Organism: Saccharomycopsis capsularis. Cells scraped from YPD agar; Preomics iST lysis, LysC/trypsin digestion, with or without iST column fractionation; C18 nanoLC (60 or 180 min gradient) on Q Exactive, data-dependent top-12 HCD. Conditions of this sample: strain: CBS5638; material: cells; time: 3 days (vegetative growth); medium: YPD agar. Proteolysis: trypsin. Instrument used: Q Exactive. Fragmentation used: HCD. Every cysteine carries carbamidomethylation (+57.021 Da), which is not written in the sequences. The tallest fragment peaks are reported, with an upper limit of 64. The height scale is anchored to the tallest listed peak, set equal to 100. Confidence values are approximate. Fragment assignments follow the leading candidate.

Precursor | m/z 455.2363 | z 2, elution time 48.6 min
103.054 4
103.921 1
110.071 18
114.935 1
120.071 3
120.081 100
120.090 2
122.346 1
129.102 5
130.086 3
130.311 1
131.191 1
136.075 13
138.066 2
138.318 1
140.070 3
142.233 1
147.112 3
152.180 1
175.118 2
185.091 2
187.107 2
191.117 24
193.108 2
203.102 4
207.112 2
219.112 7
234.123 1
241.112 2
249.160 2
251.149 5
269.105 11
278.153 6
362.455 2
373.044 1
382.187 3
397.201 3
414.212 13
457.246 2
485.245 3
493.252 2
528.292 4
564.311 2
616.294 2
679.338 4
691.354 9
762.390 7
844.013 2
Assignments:
| m/z | ion |
|---|---|
| 110.071 | imm(H) |
| 120.081 | imm(F) |
| 129.102 | y(1)-H2O |
| 130.086 | y(1)-NH3 |
| 136.075 | imm(Y) |
| 147.112 | y(1) |
| 191.117 | a(2) |
| 219.112 | b(2) |
| 241.112 | internal HM-CO |
| 251.149 | internal LH |
| 269.105 | internal HM |
| 278.153 | y(2) |
| 382.187 | b(6)²⁺ |
| 397.201 | y(3)-H2O |
| 414.212 | internal YLH |
| 485.245 | internal AYLH |
| 528.292 | y(4) |
| 691.354 | y(5) |
| 762.390 | y(6) |
Matches:
1) FAYLHMK [strong, 90%]
Modified residues: none | Error: +0.2 ppm | Matched intensity: 81% | Source protein: Ribosomal 60S subunit protein L31A (DASC09_009320, A0AAV5QG42) | Location: 43-49 | Order not fixed by the main ion series: L4-H5